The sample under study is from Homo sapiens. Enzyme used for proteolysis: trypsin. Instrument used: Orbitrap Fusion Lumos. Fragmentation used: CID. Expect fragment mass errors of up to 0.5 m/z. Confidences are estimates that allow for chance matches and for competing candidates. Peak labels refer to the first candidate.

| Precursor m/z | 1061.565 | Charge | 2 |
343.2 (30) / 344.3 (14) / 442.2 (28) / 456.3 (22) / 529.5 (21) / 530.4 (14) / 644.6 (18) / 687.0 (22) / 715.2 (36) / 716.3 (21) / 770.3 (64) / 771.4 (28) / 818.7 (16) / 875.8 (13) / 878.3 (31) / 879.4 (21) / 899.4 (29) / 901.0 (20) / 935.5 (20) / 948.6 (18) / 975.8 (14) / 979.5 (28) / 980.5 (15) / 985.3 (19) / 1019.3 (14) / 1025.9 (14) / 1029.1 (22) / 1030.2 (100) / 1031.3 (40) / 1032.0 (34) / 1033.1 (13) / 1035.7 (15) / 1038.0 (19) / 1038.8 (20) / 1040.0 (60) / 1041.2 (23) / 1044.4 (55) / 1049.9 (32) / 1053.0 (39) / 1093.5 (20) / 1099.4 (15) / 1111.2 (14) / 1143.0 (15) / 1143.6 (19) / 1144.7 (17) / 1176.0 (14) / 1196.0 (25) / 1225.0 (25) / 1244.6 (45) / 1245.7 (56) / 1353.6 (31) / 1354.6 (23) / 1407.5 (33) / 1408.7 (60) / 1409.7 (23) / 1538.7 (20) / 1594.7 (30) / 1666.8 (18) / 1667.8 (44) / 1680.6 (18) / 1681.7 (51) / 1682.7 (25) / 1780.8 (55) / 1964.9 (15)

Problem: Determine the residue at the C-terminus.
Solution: Arginine, symbol R.

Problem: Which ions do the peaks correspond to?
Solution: 456.3 y4; 770.3 y7 +GQE; 899.4 y8 +E; 1030.2 y9 +M; 1143.6 y10 +L; 1244.6 y11 +T; 1407.5 y12 +Y; 1680.6 y14 +SW; 343.2 b1 +[+229.1629]-L; 442.2 b2 +V; 529.5 b3 +S; 715.2 b4 +W; 878.3 b5 +Y; 979.5 b6 +T; 1666.8 b12; 716.3 b4 iso1; 771.4 y7 iso1; 879.4 b5 iso1; 980.5 b6 iso1; 1031.3 y9 iso1; 1144.7 y10 iso1

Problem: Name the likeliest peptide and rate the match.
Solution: [+229.1629]-LVSWYTLMEGQEPIAR (prob. 99%)

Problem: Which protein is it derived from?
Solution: Ubiquitin carboxyl-terminal hydrolase 15 (USP15, Q9Y4E8), residues 100 to 115.

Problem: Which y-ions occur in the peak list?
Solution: y4, y7, y8, y9, y10, y11, y12 and y14.